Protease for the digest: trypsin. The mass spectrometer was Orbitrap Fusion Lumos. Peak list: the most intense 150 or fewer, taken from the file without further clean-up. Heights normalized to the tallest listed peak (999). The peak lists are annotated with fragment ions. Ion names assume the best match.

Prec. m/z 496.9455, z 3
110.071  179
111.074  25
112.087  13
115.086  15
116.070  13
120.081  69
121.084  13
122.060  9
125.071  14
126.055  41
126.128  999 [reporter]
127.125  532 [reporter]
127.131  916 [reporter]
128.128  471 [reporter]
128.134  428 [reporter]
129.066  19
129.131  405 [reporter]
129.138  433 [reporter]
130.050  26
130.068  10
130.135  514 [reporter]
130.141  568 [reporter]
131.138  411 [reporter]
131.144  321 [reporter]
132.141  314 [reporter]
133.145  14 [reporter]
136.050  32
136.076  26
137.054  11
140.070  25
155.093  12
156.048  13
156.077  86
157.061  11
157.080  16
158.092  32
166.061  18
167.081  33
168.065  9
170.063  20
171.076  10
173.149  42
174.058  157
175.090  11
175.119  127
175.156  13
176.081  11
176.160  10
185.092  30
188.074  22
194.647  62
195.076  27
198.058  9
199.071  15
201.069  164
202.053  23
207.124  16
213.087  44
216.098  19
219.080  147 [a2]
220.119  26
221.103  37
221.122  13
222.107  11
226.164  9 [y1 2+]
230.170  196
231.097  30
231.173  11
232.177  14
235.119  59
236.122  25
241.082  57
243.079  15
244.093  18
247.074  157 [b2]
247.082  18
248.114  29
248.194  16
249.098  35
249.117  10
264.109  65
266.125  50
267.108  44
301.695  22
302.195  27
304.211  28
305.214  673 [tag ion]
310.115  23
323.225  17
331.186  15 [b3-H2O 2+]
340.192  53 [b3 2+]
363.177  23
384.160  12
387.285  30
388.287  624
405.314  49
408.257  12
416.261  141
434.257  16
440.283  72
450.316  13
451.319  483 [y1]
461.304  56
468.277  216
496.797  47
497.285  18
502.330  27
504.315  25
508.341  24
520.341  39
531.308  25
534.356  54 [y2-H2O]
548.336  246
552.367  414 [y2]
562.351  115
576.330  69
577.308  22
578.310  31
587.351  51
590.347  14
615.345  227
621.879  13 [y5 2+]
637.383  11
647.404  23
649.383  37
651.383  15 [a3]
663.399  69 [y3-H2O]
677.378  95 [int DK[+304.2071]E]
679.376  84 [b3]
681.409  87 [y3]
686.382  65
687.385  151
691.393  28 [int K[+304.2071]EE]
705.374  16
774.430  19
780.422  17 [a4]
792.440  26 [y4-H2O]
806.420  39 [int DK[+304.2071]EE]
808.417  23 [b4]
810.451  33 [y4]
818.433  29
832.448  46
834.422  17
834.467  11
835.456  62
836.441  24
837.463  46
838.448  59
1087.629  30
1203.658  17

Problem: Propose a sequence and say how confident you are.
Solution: {"MDK[+304.2071]EETK[+304.2071]": "strong"}

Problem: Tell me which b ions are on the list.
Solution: b2, b3 and b4.

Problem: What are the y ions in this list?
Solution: y1, y2, y3, y4 and y5.